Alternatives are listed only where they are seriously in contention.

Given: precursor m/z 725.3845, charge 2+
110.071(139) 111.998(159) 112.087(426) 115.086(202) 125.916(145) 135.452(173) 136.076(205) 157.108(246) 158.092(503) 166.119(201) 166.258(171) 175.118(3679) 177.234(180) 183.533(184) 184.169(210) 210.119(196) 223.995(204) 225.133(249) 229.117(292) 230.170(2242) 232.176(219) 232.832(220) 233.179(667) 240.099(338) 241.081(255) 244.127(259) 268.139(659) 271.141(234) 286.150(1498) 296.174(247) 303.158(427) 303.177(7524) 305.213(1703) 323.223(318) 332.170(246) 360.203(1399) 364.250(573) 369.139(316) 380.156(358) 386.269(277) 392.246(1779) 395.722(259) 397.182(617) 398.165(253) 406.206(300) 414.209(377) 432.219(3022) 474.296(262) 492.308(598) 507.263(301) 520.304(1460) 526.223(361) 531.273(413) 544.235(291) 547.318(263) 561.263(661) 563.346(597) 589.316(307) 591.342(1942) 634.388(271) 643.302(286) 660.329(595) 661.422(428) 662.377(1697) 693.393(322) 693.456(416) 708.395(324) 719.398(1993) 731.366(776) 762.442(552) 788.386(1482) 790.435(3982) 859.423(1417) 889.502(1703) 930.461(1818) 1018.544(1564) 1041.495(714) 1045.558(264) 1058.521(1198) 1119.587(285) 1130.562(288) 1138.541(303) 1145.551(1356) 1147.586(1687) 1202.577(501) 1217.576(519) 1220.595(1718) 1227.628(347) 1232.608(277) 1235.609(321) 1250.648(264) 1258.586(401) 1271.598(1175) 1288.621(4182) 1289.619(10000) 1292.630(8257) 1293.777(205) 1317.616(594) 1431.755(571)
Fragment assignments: 175.118 y(1) +R, 303.177 y(2) +Q, 432.219 y(3) +E, 561.263 y(4) +E, 660.329 y(5) +V, 731.366 y(6) +A, 788.386 y(7) +G, 859.423 y(8) +A, 930.461 y(9) +A, 1058.521 y(10) +Q, 392.246 b(1) +(+304.21)-S, 520.304 b(2) +Q, 591.342 b(3) +A, 662.377 b(4) +A, 719.398 b(5) +G, 790.435 b(6) +A, 889.502 b(7) +V, 1018.544 b(8) +E, 1147.586 b(9) +E, 157.108 y(1)-H2O, 158.092 y(1)-NH3, 286.150 y(2)-NH3, 414.209 y(3)-H2O, 544.235 y(4)-NH3, 643.302 y(5)-NH3, 1041.495 y(10)-NH3, 1130.562 b(9)-NH3, 364.250 a(1), 492.308 a(2), 563.346 a(3), 762.442 a(6), 1119.587 a(9), 229.117 internal-VE, 271.141 internal-QAA, 112.087 imm. R-NH3, 305.213 whole tag
ID: (+304.21)-SQAAGAVEEQR
Estimated confidence: 0.99
Monoisotopic mass: 1448.7544 Da; Share of listed intensity explained: 51%; Bond coverage: 10 of 10; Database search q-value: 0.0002; Protein match: Protein KTI12 homolog (Kti12, Q9D1R2); Protein positions: 144-154; Order not shown by the fragments: none

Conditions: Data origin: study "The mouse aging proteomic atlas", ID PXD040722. The sample was prepared from Mus musculus. Conditions of this sample: strain: C57BL/6J; genotype: wild type; mixed in run: ages 6, 15, 24 and 30 months. The digesting enzyme was trypsin. The peptides were measured on Orbitrap Fusion Lumos.